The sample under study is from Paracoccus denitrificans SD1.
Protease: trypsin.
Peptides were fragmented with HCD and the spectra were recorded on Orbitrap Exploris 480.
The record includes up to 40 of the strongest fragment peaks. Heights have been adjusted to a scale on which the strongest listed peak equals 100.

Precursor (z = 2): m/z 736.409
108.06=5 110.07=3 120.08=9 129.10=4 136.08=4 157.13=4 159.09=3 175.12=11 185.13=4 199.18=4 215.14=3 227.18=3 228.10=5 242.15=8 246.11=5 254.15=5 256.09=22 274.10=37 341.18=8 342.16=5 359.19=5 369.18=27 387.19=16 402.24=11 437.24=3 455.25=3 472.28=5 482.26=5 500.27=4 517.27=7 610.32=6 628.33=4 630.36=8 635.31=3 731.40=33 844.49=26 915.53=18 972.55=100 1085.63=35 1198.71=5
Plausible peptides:
* DGTLLGAITLDNIR - 99%
PTMs: none; Calculated monoisotopic mass: 1470.8042 Da; Bonds covered: 10 of 13; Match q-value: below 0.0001; Source protein: GCN5-related N-acetyltransferase (Pden_4313, A1BA33); Position in protein: 81-94
Explained peaks:
int. AI-CO	157.13
y1	175.12
int. AI	185.13
int. LL-CO	199.18
int. TL	215.14
int. LL	227.18
int. LGA	242.15
a3	246.11
b3-H2O	256.09
b3	274.10
a4	359.19
b4-H2O	369.18
b4	387.19
y3	402.24
b5-H2O	482.26
b5	500.27
y4	517.27
b7-H2O	610.32
b7	628.33
y5	630.36
y6	731.40
y7	844.49
y8	915.53
y9	972.55
y10	1085.63
y11	1198.71